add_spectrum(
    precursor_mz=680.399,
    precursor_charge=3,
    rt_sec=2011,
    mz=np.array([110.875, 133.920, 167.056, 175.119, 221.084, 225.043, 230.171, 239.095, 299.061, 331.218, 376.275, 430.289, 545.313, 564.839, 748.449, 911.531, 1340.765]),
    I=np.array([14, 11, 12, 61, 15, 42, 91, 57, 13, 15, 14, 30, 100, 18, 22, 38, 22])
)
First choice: [+229.1629]-TVDPEK[+229.1629]PQLGLIDR (prob. 0.90)
Matched intensity: 61%
Backbone bonds with an ion: 5 of 13
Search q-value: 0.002
Organism: Danio rerio
Measured neutral mass: 2038.175 Da
Order taken from the database: P4-K6, P7-D13
Explained peaks:
175.119  y1
230.171  whole tag
331.218  b1
430.289  b2
545.313  b3
564.839  b6 2+
911.531  y8

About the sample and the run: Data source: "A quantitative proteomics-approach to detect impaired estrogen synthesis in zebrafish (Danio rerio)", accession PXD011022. Species sampled: Danio rerio. Tissue homogenized in urea/thiourea/CHAPS/TEAB; TCEP reduction, iodoacetamide alkylation, overnight trypsin digestion; TMT-6plex labelling and pooling; nanoLC gradient 5–95% acetonitrile, data-dependent acquisition on Q Exactive. The digestion used trypsin. Recorded on Q Exactive.